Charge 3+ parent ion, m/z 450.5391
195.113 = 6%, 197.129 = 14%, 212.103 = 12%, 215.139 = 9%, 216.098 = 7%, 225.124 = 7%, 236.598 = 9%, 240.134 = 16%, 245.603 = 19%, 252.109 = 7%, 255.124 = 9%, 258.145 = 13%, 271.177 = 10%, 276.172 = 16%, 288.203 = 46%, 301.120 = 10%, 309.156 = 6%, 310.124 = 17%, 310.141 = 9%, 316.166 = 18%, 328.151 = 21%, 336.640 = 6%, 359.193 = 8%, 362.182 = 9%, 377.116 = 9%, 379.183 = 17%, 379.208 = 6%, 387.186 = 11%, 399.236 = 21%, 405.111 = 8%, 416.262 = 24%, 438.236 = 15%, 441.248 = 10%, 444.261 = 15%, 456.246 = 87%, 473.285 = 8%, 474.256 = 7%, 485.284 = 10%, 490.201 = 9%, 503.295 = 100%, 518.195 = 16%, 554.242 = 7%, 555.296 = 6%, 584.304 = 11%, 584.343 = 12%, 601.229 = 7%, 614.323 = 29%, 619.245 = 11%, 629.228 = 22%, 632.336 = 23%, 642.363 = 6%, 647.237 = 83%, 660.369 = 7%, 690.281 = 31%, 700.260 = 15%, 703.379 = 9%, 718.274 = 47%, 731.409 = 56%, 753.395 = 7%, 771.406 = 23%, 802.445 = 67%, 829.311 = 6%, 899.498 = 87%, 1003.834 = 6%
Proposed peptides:
  EIHNEAESQLR, carrying an aluminium ion in place of three protons (+23.958 Da) at an undetermined site	0.90
Protein match: Fatty acid synthase subunit alpha (FAS2, P19097) | Position in protein: 1492-1502 | Taxon: Saccharomyces cerevisiae | Observed mass: 1348.595 Da
Annotated peaks: {"288.203": "y2+", "416.262": "y3+", "503.295": "y4+", "632.336": "y5+", "703.379": "y6+", "554.242": "y9++", "647.237": "b5+", "718.274": "b6+", "271.177": "y2-NH3+", "399.236": "y3-NH3+", "485.284": "y4-H2O+", "614.323": "y5-H2O+", "225.124": "b2-H2O+", "362.182": "b3-H2O+", "629.228": "b5-H2O+", "700.260": "b6-H2O+", "829.311": "b7-H2O+", "215.139": "a2+", "619.245": "a5+", "690.281": "a6+", "405.111": "int(HNE[Cation:Al])", "518.195": "int(IHNE[Cation:Al])"}

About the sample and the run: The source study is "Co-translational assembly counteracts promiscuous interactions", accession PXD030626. The sample originates from Saccharomyces cerevisiae. Recorded for this sample: material: affinity pull-down eluate. Proteins were cut into peptides with trypsin. Recorded on Orbitrap Fusion Lumos. Fragment m/z values are singly charged equivalents where a charge could be assigned, and as recorded otherwise.